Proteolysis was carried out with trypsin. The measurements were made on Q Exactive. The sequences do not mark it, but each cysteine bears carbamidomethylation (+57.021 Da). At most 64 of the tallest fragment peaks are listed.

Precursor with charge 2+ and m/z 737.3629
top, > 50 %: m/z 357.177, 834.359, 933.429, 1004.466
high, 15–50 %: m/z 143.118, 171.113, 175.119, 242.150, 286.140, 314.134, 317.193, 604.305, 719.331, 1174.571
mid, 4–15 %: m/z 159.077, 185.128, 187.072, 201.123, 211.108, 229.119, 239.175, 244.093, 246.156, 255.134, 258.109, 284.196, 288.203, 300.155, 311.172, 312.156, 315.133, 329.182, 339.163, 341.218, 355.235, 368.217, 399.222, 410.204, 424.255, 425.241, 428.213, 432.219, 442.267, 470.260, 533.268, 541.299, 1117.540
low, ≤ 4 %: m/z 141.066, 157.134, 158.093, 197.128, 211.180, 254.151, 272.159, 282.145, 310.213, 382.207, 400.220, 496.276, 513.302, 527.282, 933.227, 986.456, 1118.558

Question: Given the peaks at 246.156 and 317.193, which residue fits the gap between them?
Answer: It works out to 71.037, which fits alanine (A) (residue mass 71.037).

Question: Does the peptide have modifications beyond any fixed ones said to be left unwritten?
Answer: No, there is none to report.

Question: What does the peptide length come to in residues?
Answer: Residue count: 15.

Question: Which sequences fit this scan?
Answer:
1. ADIGIAVDDATDAAR (near certain)

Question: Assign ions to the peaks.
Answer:
- 175.119: y1
- 246.156: y2
- 317.193: y3
- 432.219: y4
- 533.268: y5
- 604.305: y6
- 719.331: y7
- 834.359: y8
- 933.429: y9
- 1004.466: y10
- 1117.540: y11
- 1174.571: y12
- 187.072: b2
- 300.155: b3
- 357.177: b4
- 470.260: b5
- 541.299: b6
- 158.093: y1-NH3
- 986.456: y10-H2O
- 282.145: b3-H2O
- 339.163: b4-H2O
- 159.077: a2
- 272.159: a3
- 329.182: a4
- 442.267: a5
- 513.302: a6
- 143.118: internal IG-CO
- 157.134: internal IA-CO
- 171.113: internal IG
- 185.128: internal IA
- 201.123: internal DI-CO
- 229.119: internal DI
- 242.150: internal GIA
- 258.109: internal DAA
- 284.196: internal IGI
- 286.140: internal DIG
- 341.218: internal GIAV
- 355.235: internal IGIA
- 399.222: internal DIGI

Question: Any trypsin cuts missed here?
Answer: Missed cleavages: none.

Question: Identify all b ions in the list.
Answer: b2, b3, b4, b5 and b6.

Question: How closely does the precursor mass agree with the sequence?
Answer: Expected m/z 737.3626; deviation +0.4 ppm.

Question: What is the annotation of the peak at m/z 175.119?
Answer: The annotation at m/z 175.119 is y1, which stands for the last residue (R), charge 1+.